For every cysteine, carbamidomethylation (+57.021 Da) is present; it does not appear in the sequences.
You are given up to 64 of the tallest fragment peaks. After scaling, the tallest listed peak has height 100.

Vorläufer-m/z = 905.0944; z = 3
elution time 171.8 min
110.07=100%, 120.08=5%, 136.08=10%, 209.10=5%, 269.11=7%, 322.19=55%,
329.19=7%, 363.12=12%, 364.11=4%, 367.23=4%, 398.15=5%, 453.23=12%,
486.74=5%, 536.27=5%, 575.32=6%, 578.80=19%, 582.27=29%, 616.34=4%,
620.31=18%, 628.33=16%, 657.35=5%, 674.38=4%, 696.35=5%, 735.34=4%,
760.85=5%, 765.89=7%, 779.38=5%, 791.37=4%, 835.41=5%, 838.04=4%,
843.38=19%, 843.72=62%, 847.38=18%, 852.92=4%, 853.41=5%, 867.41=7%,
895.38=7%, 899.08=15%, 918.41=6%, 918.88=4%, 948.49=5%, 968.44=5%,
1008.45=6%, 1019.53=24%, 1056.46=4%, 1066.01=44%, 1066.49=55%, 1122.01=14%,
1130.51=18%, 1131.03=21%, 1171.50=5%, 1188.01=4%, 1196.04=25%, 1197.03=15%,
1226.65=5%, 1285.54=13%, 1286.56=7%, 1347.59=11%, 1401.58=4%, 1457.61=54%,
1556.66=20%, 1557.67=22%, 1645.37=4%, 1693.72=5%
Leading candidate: LAHMEPVVAAHVGDNYLCDYQGPR as its M+1 isotope
Reliability: good, 90%
Other candidates: none found
Modified residues: only the fixed ones
Formula: C118H178N34O36S2
Theoretical neutral mass: 2711.2584 Da
Explained intensity: 70%
Cleavages seen: 14 of 23
From protein: Haloacid dehalogenase-like hydrolase domain-containing protein 3 (HDHD3, Q9BSH5)
Organism: Homo sapiens
Order not shown by the fragments: L1-A2, P6-V8, G13-Y16, Y20-Q21, G22-R24
Annotation: 329.19 y3, 620.31 y5, 735.34 y6, 895.38 y7, 1008.45 y8, 1457.61 y12, 1556.66 y13, 847.38 y14^2, 918.41 y16^2, 1066.01 y19^2, 1196.04 y21^2, 843.38 y22^3, 322.19 b3, 453.23 b4, 582.27 b5, 948.49 b9, 1019.53 b10, 578.80 b11^2, 628.33 b12^2, 852.92 b16^2, 1122.01 y20-NH3^2, 899.08 p-NH3^3, 209.10 int. AH, 269.11 int. HM, 367.23 int. PVVA, 398.15 int. HME, 110.07 Imm-H, 136.08 Imm-Y, 843.72 y22^3 isotope, 1557.67 y13 isotope

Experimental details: Taxon: Homo sapiens. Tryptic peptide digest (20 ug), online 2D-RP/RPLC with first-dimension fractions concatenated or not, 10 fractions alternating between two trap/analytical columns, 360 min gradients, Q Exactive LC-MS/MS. Conditions of this sample: fraction: 08. Enzyme: trypsin. Fragmentation used: HCD.